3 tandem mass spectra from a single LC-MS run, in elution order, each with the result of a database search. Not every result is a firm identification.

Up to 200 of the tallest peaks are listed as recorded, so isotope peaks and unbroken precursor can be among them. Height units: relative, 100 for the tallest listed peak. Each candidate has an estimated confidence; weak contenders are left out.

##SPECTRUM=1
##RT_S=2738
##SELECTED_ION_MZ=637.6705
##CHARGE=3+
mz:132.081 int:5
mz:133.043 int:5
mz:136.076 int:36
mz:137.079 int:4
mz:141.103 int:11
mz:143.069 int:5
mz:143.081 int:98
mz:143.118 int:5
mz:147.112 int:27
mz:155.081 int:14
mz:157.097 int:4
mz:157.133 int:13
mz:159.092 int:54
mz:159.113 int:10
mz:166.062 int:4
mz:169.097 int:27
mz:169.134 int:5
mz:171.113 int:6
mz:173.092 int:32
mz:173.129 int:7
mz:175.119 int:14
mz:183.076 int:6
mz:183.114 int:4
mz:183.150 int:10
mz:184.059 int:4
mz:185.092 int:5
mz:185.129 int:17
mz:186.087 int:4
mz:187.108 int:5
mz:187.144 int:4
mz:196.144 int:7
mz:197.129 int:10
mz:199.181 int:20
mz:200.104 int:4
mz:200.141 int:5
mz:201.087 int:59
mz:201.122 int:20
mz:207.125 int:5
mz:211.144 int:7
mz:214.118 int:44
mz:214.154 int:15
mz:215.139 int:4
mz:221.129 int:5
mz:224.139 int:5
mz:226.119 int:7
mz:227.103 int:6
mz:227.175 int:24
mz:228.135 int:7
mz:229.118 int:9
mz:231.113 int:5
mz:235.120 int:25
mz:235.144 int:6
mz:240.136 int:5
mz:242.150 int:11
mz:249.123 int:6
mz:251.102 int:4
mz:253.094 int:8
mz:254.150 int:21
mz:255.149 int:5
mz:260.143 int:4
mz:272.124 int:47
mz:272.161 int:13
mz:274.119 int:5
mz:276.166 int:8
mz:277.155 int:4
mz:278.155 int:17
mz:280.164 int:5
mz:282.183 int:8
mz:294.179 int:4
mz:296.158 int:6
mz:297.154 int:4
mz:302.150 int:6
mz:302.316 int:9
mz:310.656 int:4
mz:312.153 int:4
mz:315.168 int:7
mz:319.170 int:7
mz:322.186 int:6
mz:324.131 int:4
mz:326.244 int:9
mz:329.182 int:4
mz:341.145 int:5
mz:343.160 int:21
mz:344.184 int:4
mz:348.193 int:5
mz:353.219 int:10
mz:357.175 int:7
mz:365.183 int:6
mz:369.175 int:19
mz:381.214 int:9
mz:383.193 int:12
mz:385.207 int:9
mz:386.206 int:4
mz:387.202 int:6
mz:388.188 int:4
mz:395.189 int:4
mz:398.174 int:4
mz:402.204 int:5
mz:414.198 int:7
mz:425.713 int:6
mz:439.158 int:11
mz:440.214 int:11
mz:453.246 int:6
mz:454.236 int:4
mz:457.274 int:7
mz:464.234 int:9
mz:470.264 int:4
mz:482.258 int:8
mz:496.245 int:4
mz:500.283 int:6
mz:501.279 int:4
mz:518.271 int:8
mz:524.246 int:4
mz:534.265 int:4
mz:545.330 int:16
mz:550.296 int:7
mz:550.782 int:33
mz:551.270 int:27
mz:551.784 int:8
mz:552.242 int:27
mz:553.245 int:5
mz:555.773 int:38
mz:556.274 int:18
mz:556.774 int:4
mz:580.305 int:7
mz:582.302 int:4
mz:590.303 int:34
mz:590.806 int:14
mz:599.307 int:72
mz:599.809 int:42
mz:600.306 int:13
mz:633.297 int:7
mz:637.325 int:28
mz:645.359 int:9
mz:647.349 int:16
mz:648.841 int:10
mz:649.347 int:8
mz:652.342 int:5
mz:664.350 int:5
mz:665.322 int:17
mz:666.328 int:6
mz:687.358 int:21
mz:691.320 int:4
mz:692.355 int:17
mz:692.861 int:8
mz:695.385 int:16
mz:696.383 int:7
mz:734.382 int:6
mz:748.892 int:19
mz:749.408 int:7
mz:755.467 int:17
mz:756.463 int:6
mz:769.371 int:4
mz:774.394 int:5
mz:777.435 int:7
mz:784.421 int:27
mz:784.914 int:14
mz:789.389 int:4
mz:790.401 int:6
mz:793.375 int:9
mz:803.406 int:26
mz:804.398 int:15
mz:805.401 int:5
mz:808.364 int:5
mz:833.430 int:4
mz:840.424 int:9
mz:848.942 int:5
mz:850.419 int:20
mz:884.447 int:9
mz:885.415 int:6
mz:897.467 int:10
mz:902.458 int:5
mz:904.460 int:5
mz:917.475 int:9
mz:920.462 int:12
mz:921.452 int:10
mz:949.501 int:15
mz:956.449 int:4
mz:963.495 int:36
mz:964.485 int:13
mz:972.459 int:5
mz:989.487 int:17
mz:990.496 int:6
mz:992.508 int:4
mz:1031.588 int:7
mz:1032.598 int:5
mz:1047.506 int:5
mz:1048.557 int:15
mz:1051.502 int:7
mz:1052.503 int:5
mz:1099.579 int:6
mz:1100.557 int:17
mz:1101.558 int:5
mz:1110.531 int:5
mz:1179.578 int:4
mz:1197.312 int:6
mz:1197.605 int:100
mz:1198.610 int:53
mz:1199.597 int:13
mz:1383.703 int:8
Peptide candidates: unassigned
Neutral mass: 1909.990 Da
Several fragments fit a peptide of similar m/z: DAHDLLQQWGLDHSFK (3+, m/z 637.31): y(1) 147.112, y(2) 294.179, b(3) 324.131, y(3) 381.214, b(4) 439.158, y(4) 518.271, b(5) 552.242, y(5) 633.297, b(6) 665.322, y(7) 803.406, y(8) 989.487

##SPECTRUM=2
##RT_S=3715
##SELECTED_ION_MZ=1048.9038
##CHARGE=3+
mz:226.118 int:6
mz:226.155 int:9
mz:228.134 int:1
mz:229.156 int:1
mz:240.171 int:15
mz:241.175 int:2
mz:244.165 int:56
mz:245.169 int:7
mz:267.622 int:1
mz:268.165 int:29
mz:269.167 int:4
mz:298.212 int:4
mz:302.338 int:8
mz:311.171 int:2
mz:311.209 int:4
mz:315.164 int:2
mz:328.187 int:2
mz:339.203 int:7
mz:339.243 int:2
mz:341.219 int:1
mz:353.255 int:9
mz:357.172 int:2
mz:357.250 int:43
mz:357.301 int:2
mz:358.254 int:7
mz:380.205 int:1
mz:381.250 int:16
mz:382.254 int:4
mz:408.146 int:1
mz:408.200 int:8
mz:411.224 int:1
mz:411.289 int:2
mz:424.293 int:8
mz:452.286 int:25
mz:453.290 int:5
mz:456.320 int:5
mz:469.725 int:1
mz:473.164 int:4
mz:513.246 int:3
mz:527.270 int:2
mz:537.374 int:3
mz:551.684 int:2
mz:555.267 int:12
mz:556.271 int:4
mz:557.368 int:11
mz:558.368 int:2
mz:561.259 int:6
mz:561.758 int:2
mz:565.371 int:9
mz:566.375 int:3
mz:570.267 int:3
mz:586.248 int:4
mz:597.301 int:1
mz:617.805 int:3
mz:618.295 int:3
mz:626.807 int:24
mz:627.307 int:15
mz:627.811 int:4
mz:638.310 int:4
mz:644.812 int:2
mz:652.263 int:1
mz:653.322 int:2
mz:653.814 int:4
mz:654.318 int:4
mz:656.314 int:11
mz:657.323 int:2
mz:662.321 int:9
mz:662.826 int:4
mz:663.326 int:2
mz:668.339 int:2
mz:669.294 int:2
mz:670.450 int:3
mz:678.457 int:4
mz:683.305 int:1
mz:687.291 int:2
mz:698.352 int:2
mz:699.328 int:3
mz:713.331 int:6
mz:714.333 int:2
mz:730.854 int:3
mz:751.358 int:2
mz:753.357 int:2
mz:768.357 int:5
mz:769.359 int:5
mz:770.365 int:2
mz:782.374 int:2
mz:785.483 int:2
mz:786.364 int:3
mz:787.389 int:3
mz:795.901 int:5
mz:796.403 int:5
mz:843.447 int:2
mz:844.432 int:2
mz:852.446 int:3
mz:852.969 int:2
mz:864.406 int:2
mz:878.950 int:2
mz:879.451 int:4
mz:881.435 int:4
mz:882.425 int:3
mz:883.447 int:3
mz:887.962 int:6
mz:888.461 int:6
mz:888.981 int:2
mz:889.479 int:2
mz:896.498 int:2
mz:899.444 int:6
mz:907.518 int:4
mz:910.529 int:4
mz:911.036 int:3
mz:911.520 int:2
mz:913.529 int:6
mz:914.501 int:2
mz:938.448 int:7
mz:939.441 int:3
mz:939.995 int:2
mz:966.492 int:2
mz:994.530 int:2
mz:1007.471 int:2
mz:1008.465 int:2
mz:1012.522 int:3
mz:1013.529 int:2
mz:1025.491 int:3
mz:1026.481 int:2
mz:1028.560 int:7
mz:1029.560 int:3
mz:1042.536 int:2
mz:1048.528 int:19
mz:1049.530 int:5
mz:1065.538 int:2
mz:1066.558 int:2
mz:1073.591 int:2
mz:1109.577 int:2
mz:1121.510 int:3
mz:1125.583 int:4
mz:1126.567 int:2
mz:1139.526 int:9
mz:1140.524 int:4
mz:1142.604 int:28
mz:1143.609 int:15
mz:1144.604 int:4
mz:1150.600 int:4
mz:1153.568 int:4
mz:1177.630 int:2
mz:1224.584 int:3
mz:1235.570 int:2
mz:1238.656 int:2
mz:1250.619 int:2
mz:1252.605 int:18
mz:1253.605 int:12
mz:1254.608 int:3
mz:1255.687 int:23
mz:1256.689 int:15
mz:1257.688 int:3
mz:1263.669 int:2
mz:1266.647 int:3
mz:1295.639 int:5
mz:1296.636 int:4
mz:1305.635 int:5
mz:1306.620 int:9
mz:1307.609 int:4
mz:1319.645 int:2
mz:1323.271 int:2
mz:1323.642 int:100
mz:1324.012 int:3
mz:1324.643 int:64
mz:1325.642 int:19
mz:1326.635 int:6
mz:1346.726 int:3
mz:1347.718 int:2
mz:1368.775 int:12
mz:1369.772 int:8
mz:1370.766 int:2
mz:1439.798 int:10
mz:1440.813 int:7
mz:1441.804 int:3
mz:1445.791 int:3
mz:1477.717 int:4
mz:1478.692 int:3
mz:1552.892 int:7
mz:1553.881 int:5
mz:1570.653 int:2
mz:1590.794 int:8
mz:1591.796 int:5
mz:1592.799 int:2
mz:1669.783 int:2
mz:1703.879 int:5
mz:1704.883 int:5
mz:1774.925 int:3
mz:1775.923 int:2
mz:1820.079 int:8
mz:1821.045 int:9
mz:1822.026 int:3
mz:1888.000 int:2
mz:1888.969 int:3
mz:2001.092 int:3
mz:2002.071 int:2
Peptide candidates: no peptide assigned
Neutral mass: 3143.690 Da

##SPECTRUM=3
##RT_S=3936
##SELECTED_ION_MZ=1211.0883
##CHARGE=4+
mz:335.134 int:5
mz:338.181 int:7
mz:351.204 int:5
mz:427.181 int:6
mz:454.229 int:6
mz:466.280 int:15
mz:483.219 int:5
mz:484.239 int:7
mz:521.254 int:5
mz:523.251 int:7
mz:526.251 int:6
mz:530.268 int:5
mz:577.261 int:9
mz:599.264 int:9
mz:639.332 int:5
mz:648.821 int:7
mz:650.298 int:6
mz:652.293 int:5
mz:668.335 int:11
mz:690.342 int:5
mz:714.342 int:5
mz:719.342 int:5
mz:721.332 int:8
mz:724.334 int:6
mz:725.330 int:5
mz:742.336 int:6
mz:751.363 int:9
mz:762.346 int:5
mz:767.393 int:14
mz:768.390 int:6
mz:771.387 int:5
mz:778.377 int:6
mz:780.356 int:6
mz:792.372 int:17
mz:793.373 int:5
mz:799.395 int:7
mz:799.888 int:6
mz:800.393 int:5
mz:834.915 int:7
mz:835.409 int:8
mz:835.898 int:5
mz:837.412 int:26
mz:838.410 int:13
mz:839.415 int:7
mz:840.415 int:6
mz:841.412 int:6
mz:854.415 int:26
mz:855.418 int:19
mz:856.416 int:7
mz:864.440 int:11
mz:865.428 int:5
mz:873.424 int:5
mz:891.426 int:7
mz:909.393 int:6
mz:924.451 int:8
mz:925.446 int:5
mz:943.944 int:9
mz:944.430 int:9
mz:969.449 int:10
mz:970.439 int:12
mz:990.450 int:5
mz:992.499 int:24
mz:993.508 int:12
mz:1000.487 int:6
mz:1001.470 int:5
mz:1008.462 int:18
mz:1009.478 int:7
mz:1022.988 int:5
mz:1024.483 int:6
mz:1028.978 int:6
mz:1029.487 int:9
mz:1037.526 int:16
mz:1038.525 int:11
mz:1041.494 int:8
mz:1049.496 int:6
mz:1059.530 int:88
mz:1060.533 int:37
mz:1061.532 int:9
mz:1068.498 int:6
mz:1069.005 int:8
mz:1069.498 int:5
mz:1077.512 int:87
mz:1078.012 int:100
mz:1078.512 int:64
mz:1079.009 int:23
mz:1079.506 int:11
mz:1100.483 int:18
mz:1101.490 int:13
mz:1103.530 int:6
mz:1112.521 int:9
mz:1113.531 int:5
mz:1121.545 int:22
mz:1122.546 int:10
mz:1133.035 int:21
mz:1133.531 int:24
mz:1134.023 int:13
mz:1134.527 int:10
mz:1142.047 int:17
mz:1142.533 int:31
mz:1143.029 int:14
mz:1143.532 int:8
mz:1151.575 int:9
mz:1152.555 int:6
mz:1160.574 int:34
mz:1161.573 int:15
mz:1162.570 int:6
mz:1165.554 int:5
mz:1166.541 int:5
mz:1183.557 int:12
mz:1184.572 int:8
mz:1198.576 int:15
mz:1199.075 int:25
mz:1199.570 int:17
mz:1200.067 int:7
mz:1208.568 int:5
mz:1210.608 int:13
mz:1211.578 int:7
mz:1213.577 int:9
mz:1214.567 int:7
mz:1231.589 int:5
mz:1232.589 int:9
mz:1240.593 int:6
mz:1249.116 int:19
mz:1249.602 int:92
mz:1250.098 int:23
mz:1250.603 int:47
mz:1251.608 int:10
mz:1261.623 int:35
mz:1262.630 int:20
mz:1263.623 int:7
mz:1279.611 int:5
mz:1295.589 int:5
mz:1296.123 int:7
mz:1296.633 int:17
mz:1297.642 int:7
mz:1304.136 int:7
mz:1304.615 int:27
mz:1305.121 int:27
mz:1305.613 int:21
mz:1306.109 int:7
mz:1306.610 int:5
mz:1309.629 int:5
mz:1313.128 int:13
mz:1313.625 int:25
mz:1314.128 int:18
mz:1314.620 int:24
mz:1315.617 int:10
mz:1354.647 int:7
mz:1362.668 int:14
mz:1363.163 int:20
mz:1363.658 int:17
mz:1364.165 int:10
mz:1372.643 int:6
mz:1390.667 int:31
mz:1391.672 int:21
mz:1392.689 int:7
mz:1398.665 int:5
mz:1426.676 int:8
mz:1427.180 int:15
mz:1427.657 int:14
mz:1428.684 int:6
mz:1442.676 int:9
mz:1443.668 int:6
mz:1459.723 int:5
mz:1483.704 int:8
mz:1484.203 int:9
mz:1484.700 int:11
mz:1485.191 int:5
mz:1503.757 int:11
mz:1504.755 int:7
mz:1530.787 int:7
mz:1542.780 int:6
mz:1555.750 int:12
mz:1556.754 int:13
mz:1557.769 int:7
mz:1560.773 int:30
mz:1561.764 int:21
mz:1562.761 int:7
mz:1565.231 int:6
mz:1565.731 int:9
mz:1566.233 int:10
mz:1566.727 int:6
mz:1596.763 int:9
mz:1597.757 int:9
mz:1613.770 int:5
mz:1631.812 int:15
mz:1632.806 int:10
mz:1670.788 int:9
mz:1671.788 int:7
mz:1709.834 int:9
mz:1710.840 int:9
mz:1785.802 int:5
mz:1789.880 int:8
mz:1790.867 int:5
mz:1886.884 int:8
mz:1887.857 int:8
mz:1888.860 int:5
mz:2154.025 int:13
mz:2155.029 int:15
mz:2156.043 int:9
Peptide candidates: not identified
Neutral mass: 4840.324 Da

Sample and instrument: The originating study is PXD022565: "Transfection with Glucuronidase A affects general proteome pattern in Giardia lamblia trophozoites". Taxonomy: Giardia duodenalis assemblage B. Sample conditions: strain: WBC6; material: trophozoites; genotype: wild type (untransfected); medium: modified TYI-S-33. Digestion was done with trypsin. Instrument and fragmentation method: Q Exactive HF, HCD.